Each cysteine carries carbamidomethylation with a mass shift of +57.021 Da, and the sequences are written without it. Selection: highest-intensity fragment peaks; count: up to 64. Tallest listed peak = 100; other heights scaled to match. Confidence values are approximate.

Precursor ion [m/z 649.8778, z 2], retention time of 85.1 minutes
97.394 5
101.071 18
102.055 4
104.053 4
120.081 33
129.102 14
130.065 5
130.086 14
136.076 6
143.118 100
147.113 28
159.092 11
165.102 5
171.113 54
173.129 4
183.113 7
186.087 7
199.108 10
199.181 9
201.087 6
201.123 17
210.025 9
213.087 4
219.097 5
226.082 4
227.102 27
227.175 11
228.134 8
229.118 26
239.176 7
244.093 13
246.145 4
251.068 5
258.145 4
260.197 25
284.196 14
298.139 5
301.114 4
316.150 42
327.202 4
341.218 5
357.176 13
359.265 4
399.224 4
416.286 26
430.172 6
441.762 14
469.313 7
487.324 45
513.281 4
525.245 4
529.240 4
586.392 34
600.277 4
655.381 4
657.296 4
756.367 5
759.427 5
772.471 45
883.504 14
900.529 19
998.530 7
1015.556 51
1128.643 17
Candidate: GIIDQWVAGVIK - 0.99
Mods: none
Molecular formula: C61H99N15O16
Monoisotopic mass: 1297.7394 Da
Error: +1.3 ppm
Explained intensity: 71%
From protein: L-tryptophan decarboxylase PsiD-like domain-containing protein (PLOB_00030308, A0ABN8NVJ7)
Order not fixed by the main ion series: G1-I2
Labelled peaks: y1 at 147.11; y2 at 260.20; y3 at 359.27; y4 at 416.29; y5 at 487.32; y6 at 586.39; y7 at 772.47; y8 at 900.53; y9 at 1015.56; y10 at 1128.64; b2 at 171.11; b3 at 284.20; b4 at 399.22; y1-H2O at 129.10; y1-NH3 at 130.09; y8-NH3 at 883.50; y9-NH3 at 998.53; a2 at 143.12; int. II-CO at 199.18; int. ID-CO at 201.12; int. II at 227.18; int. VAG at 228.13; int. ID at 229.12; int. DQ at 244.09; int. VAGV at 327.20; int. AGVI at 341.22; int. IDQ at 357.18; int. DQW at 430.17; int. DQWV at 529.24; imm Q at 101.07; imm W at 159.09

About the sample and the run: The sample was taken from Porites lobata. Sample details: material: coral fragment; extract: host S9 post-mitochondrial protein fraction, tryptic digest. Protein digestion was performed with trypsin. Precursors were fragmented using HCD; instrument: Q Exactive.